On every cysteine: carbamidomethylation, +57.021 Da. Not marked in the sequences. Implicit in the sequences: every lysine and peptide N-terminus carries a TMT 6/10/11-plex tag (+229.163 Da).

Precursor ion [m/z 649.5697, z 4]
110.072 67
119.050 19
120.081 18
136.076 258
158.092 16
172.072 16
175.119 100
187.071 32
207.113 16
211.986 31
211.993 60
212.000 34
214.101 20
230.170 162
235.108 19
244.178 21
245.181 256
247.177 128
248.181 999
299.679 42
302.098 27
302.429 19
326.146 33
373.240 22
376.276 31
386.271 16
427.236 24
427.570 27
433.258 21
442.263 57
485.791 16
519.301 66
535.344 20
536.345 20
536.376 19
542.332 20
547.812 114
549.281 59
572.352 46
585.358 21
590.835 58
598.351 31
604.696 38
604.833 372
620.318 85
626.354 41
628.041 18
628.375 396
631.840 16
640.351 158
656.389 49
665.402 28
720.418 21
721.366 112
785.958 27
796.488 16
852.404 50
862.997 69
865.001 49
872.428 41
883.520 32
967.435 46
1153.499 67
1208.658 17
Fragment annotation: y1 +R = 175.119; y4 +TCL = 549.281; y5 +A = 620.318; y6 +T = 721.366; y7 +M = 852.404; y8 +D = 967.435; y10 +GE = 1153.499; b1 +R = 386.271; b3 +PD = 598.351; b3++ = 299.679; b5 +VV = 796.488; b6 +S = 883.520; b6++ = 442.263; b8++ +PG = 519.301; b9++ +G = 547.812; b10 +N = 1208.658; b10++ = 604.833; b11++ +A = 640.351; b15++ = 872.428; y1-NH3 = 158.092; b6-H2O++ = 433.258; b11-NH3++ = 631.840; GED internal = 302.098; PGGN internal = 326.146; imm. Y = 136.076; tag ion = 230.170
Proposed peptide: RPDVVSPGGNAYGEDMTATCLR
Confidence in the match: 0.99
PTMs: only the fixed ones
Molecular formula: C105[13C]4H176N31[15N]O37S2
Precursor neutral mass: 2594.250 Da
Order taken from the database: P2-D3, P7-G8, G13-E14, T19-L21

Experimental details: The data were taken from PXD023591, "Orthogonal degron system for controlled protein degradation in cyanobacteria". Sampled organism(s): Synechococcus elongatus PCC 7942 = FACHB-805. Conditions of this sample: strain: PCC 7942; method: TMT labelling, nanoLC-MS/MS Q Exactive HF-X, HCD DDA; mixed conditions: uninduced, 2 h induced, 4 h induced degron system (3 replicates each). The digestion used trypsin.